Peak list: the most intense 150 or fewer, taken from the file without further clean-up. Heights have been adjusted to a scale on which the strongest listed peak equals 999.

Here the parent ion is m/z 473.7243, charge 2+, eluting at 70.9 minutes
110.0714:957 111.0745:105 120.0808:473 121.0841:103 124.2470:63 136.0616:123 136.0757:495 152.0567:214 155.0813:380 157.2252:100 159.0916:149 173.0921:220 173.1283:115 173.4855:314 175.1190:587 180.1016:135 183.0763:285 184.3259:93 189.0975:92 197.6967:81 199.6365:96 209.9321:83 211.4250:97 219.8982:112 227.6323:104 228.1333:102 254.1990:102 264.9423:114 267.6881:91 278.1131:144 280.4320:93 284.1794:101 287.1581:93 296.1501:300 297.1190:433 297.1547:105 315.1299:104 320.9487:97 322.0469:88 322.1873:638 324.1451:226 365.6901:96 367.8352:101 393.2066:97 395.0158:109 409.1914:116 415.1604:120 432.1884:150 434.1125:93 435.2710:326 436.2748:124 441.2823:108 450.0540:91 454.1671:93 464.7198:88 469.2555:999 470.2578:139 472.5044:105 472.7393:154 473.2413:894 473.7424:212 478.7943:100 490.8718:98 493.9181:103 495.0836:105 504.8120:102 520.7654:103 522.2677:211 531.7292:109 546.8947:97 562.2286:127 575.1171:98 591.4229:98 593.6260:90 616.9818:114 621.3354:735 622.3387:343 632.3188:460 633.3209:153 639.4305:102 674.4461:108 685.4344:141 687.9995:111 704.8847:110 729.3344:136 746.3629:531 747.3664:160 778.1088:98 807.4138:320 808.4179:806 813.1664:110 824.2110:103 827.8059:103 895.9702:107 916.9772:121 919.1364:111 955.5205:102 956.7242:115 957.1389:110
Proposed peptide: EANYFFR (confidence 0.99)
PTMs: none
Error: -0.4 ppm
Explained intensity: 31%
Bond coverage: 5 of 6
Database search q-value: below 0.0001
Organism: Chlamydomonas reinhardtii
Residues the ladder does not order: E1-A2
Fragment assignments:
mz,ion
175.1190,y1
322.1873,y2
469.2555,y3
632.3188,y4
746.3629,y5
315.1299,b3
729.3344,y5-17
183.0763,b2-18
297.1190,b3-18
173.0921,a2
464.7198,prec-18^2
120.0808,Imm-F
136.0757,Imm-Y
121.0841,Imm-F M+1
470.2578,y3 M+1
633.3209,y4 M+1
747.3664,y5 M+1

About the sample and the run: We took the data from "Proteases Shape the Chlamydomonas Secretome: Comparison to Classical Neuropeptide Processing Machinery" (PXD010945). Origin (species): Chlamydomonas reinhardtii. Proteins were digested with trypsin. Note that the instrument was Orbitrap Fusion.